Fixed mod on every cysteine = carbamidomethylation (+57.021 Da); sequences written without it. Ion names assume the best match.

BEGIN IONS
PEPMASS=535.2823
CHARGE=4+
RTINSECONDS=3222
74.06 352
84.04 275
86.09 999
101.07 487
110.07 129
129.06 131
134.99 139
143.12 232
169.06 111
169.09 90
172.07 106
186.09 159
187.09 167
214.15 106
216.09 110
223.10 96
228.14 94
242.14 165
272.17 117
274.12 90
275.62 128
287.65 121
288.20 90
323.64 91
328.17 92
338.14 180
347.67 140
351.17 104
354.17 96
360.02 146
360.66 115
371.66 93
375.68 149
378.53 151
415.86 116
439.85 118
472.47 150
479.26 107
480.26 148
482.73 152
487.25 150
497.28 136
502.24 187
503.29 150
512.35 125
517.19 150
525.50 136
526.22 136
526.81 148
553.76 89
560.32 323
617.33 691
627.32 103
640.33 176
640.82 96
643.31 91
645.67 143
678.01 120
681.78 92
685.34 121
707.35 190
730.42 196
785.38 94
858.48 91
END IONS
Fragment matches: y2 at 288.20, y4 at 503.29, y5 at 560.32, y6 at 617.33, y7 at 730.42, y8 at 858.48, y9^2 at 480.26, b2 at 186.09, b7 at 707.35, b7^2 at 354.17, b13^2 at 640.82, b2-NH3 at 169.06, Imm-T at 74.06, Imm-E-H2O at 84.04, Imm-L/I at 86.09, Imm-Q at 101.07, Imm-H at 110.07
Possible sequences:
1. ANAEHALSTLNGTQLGGQSIR (confidence 0.90)
PTMs: none | Formula: C88H148N30O32 | Theoretical neutral mass: 2137.0876 Da | Precursor mass error: +5.8 ppm | Matched intensity: 43% | Backbone bonds with an ion: 9 of 20 | From protein: Polyadenylate-binding protein RBP45 (L484_017833, W9QQ20) | Observed mass: 2137.100 Da

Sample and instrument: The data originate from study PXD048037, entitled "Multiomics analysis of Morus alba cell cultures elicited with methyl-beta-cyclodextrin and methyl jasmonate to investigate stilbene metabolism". The material is from Morus alba. The proteins had been digested by trypsin. MS/MS on 6550 iFunnel Q-TOF LC/MS, fragmentation by CID.